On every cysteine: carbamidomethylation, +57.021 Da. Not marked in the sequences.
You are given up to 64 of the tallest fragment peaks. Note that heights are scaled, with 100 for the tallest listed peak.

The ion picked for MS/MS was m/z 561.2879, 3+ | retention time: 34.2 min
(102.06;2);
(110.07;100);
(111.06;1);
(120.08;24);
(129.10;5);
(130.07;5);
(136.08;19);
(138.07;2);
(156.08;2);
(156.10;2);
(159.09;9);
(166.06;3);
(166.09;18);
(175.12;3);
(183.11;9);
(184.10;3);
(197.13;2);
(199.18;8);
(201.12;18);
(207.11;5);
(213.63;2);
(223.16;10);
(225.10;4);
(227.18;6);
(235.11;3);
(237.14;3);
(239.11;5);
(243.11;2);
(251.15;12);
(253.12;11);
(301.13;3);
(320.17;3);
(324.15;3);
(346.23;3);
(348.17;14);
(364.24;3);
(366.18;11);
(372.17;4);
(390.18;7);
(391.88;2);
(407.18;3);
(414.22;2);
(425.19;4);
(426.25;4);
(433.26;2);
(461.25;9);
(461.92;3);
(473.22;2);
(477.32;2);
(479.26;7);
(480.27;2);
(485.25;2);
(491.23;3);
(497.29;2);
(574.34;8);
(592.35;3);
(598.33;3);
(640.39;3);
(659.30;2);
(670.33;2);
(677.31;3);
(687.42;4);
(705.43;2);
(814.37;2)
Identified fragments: y1 +F (166.09), y2 +S (253.12), y3 +H (390.18), y4 +T (491.23), y5 +W (677.31), y6 +H (814.37), y11+++ (485.25), b3 +EVH (366.18), b4 +L (479.26), b5 +I (592.35), b6 +L (705.43), y2-H2O (235.11), y3-H2O (372.17), y4-H2O (473.22), y5-H2O (659.30), b3-H2O (348.17), b4-H2O (461.25), b5-H2O (574.34), b6-H2O (687.42), a1 (102.06), a2 (201.12), internal LI-CO (199.18), internal HL-CO (223.16), internal HS (225.10), internal LI (227.18), internal VH (237.14), internal TH (239.11), internal HL (251.15), internal YH (301.13), internal HW (324.15), internal HLI (364.24), internal HWT-H2O (407.18), internal LYH (414.22), internal HWT (425.19), internal HLIL (477.32), imm. H (110.07), imm. F (120.08), imm. Y (136.08), imm. W (159.09)
Proposed peptide: EVHLILYHWTHSF
Confidence: confident
Also possible: none found
Mods: none
Formula: C82H112N20O19
Explained intensity: 83%
Bond coverage: 11 of 12
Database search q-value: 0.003
Taxon: Mus musculus

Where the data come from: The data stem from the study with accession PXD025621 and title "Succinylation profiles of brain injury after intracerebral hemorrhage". The analysed material came from Mus musculus. Experimental condition: strain: C57BL/6; material: brain tissue; treatment: sham (saline injection); time: 3 days after surgery; extract: succinyllysine-enriched peptides. Enzyme used for proteolysis: trypsin. MS/MS on Q Exactive HF, fragmentation by HCD.